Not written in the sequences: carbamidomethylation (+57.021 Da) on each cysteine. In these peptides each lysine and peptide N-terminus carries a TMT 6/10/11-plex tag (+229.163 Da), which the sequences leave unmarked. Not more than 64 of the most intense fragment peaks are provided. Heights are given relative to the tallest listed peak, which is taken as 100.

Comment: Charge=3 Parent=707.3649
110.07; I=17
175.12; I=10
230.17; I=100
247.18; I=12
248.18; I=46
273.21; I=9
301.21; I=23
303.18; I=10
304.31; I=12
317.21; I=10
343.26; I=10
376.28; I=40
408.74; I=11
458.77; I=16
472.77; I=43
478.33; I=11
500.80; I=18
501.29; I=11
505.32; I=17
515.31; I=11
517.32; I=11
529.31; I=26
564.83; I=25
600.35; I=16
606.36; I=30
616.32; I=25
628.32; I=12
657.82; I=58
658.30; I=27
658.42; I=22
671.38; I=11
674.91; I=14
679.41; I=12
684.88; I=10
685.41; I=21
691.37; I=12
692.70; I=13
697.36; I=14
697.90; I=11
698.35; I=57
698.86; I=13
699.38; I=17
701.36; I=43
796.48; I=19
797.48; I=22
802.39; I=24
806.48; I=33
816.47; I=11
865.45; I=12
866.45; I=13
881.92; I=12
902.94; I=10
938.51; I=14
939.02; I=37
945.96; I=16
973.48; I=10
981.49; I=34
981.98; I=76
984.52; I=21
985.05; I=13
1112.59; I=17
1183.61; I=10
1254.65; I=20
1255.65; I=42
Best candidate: SSLSSSSPSAGDTVTEK plus a sodium ion in place of a proton (+21.982 Da), site not determined
Confidence in the match: 90%
Protein match: Leucine-rich PPR motif-containing protein, mitochondrial (Lrpprc, Q5SGE0); Protein positions: 1020-1036; Species: Rattus norvegicus; Measured neutral mass: 2119.073 Da
Fragment matches:
* 230.17 = cleaved tag
* 317.21 = b1
* 376.28 = y1
* 505.32 = y2
* 517.32 = b3
* 606.36 = y3
* 628.32 = y10++
* 691.37 = b5
* 701.36 = p-H2O+++
* 802.39 = y14++
* 806.48 = y5
* 865.45 = b7
* 866.45 = b7 isotope
* 1255.65 = y10

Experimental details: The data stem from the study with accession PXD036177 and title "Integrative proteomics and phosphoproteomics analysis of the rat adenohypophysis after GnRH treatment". Taxonomy: Rattus norvegicus. Digestion protease: trypsin. The measurements used Q Exactive HF as the mass spectrometer and HCD for fragmentation.